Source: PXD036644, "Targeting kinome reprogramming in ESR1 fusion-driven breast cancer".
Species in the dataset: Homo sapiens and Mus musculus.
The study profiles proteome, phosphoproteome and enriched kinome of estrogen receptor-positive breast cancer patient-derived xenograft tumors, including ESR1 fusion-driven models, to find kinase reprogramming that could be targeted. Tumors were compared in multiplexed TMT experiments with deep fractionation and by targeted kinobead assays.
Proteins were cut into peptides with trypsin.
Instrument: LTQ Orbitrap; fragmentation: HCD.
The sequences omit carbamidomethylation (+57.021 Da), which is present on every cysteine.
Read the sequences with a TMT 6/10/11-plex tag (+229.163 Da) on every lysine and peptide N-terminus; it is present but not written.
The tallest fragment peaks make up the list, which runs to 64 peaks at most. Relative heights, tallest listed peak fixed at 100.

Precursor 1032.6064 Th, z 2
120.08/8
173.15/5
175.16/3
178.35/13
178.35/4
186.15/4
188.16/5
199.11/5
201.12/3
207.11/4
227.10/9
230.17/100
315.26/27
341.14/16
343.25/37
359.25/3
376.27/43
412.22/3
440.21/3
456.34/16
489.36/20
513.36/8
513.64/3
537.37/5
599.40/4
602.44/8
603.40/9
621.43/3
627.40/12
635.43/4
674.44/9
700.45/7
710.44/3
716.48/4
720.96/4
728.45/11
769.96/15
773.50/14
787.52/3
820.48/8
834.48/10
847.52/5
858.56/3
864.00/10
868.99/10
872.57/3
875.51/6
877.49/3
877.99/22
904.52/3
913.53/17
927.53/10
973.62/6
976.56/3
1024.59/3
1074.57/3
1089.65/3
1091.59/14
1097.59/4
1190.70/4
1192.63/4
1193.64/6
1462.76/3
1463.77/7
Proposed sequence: ILGNTFTDTVGNILK
Confidence in the match: near certain, 99%
Mods: only the fixed ones; Theoretical neutral mass: 2063.2032 Da; Matched intensity: 61%; Protein match: HEAT repeat-containing protein 5A (HEATR5A, Q86XA9); Position in protein: 129-143; Observed mass: 2063.198 Da
Peak identities:
120.08 → imm F
201.12 → int TV
230.17 → intact tag
315.26 → a1
343.25 → b1
359.25 → y1-NH3
376.27 → y1
456.34 → b2
489.36 → y2
513.36 → b3
599.40 → a4
602.44 → y3
627.40 → b4
700.45 → a5
710.44 → b5-H2O
716.48 → y4
728.45 → b5
773.50 → y5
847.52 → a6
872.57 → y6
875.51 → b6
973.62 → y7
976.56 → b7
1074.57 → b8-NH3
1091.59 → b8
1192.63 → b9
1193.64 → b9 13C
1462.76 → b12